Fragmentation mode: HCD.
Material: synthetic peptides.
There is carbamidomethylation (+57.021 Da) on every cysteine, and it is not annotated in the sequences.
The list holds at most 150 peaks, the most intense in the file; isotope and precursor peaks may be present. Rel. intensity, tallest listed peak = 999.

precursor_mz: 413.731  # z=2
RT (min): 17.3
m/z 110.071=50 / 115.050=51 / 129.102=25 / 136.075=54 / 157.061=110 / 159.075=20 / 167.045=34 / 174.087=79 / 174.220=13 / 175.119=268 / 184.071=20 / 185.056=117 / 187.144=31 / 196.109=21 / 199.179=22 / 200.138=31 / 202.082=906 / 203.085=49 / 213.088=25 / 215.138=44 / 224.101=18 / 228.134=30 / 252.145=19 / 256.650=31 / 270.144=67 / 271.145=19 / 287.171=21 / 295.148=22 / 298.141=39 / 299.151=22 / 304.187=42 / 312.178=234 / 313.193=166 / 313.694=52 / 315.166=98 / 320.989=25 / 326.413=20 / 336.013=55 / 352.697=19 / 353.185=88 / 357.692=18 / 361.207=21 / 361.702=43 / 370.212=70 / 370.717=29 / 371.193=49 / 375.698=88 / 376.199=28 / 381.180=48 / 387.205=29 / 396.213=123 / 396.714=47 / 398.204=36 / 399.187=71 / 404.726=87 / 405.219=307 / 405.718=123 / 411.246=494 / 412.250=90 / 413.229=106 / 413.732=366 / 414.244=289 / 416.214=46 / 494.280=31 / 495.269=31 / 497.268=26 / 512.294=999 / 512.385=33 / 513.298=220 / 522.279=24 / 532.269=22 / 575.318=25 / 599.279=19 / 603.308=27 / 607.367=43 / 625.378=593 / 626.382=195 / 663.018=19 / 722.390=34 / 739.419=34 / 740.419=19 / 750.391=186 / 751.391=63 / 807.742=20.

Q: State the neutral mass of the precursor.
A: (m/z − 1.00728) × 2 = 825.447 Da.

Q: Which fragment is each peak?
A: 110.071 = H immonium, 174.087 = a2, 175.119 = y1, 184.071 = b2-H2O, 185.056 = b2-NH3, 187.144 = internal LT-CO, 200.138 = internal NL-CO, 202.082 = b2, 203.085 = b2 M+1, 215.138 = internal LT, 228.134 = internal NL, 256.650 = y4^2, 287.171 = a3, 295.148 = y2-NH3, 298.141 = b3-NH3, 304.187 = y5-H2O^2, 312.178 = y2, 313.193 = y5^2, 313.694 = y5^2 M+1, 315.166 = b3, 361.207 = y6-H2O^2, 361.702 = y6-NH3^2, 370.212 = y6^2, 370.717 = y6^2 M+1, 398.204 = b4-H2O, 399.187 = b4-NH3, 404.726 = precursor-H2O^2, 405.219 = precursor-NH3^2, 405.718 = precursor-NH3^2 M+1, 411.246 = y3, 412.250 = y3 M+1, 413.732 = precursor^2, 416.214 = b4, 494.280 = y4-H2O, 495.269 = y4-NH3, 497.268 = b5-H2O, 512.294 = y4, 513.298 = y4 M+1, 607.367 = y5-H2O, 625.378 = y5, 626.382 = y5 M+1, 722.390 = y6-NH3, 739.419 = y6, 740.419 = y6 M+1

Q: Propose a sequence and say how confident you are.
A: SNLTVHR (99%)

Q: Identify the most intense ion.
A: The signal at m/z 512.294 is annotated y4: the last 4 residues (TVHR), charge 1+.

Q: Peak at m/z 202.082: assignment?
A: m/z 202.082 = b2; the first 2 residues (SN), charge 1+.